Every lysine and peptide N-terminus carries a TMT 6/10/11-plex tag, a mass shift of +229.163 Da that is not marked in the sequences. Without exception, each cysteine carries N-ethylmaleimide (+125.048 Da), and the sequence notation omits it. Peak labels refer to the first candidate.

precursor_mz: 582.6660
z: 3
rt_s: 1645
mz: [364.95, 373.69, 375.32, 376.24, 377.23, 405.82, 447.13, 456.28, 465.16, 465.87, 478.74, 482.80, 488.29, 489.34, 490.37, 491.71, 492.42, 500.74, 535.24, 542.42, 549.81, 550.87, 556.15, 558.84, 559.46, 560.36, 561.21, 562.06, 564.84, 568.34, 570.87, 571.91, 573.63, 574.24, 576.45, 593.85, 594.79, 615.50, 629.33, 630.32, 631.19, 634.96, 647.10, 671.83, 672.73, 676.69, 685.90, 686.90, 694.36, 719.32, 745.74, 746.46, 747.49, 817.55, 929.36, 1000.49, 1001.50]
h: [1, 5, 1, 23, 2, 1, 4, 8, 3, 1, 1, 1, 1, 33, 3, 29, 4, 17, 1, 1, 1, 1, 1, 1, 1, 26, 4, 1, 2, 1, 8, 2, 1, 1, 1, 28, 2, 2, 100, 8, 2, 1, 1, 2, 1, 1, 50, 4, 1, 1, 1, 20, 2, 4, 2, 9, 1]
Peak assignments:
376.24,y1 +K
489.34,y2 +L
560.36,y3 +A
746.46,y4 +W
373.69,y4++
817.55,y5 +A
465.16,b6++
1000.49,b7 +A
500.74,b7++
593.85,b8++ +W
629.33,b9++ +A
685.90,b10++ +L
456.28,b6-H2O++
491.71,b7-H2O++
377.23,y1 M+1
490.37,y2 M+1
561.21,y3 M+1
747.49,y4 M+1
1001.50,b7 M+1
Plausible peptides:
  HTMQTTAWALK | 0.99
Modifications: only the fixed ones; Protein: Perilipin-1 (Plin1, Q8CGN5); Residues: 231-241; Taxon: Mus musculus; Order not shown by the fragments: H1-T6

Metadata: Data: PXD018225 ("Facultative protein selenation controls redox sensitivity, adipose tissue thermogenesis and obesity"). Biological source: Mus musculus. Digestion was done with trypsin. Mass spectrometer: LTQ Orbitrap Velos. Fragmentation method: CID. The fragment scans are low resolution (about ±0.5 m/z).